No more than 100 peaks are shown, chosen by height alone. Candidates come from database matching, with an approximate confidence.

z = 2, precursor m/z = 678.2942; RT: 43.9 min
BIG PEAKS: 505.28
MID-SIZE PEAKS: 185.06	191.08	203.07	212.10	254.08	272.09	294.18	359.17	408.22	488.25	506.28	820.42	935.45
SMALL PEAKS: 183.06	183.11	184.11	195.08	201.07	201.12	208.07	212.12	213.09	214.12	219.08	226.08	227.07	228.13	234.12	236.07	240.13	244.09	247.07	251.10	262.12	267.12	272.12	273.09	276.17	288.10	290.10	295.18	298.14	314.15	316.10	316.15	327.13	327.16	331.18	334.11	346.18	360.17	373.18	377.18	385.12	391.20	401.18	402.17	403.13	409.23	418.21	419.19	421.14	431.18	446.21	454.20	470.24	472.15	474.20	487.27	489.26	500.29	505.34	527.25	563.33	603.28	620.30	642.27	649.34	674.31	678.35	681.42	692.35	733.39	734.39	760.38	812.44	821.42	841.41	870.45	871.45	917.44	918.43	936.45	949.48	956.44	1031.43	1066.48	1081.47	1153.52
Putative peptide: DSSMDSLDPNFK
Probability correct: 99%
PTMs: none | Molecular formula: C56H86N14O23S | Monoisotopic mass: 1354.5711 Da | Share of listed intensity explained: 81% | Backbone bonds with an ion: 9 of 11 | Source protein: Paraflagellar rod component (LMXM_09_1320, E9AMY4) | Residues: 456-467 | Organism: Leishmania mexicana | Order taken from the database: D1-S2, F11-K12
Peak labels: int(SL-18) (183.11), int(PN-28) (184.11), b2-18 (185.06), int(SM-28) (191.08), int(SM-18) (201.07), int(SL) (201.12), b2 (203.07), int(PN) (212.10), int(DP) (213.09), int(SM) (219.08), int(NF-28) (234.12), int(MD) (247.07), int(NF) (262.12), b3-18 (272.09), b3-18+i (273.09), y2-18 (276.17), b3 (290.10), y2 (294.18), y2+i (295.18), int(DSL-18) (298.14), int(SMD-18) (316.10), int(DSL) (316.15), int(DPN) (327.13), int(SMD) (334.11), int(PNF) (359.17), int(PNF)+i (360.17), y3-17 (391.20), b4-18 (403.13), y3 (408.22), y3+i (409.23), b4 (421.14), int(DSLD) (431.18), int(DPNF) (474.20), y4-18 (487.27), y4-17 (488.25), y4-17+i (489.26), y4 (505.28), y4+i (506.28), y5-17 (603.28), y5 (620.30), y6 (733.39), y6+i (734.39), y7 (820.42), y7+i (821.42), y8-18 (917.44), y8 (935.45), y8+i (936.45), y9 (1066.48), y10 (1153.52)

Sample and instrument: Organism of origin: Leishmania mexicana MHOM/GT/2001/U1103. The enzyme used for digestion was trypsin. The instrument was Q Exactive, and the fragmentation method was HCD.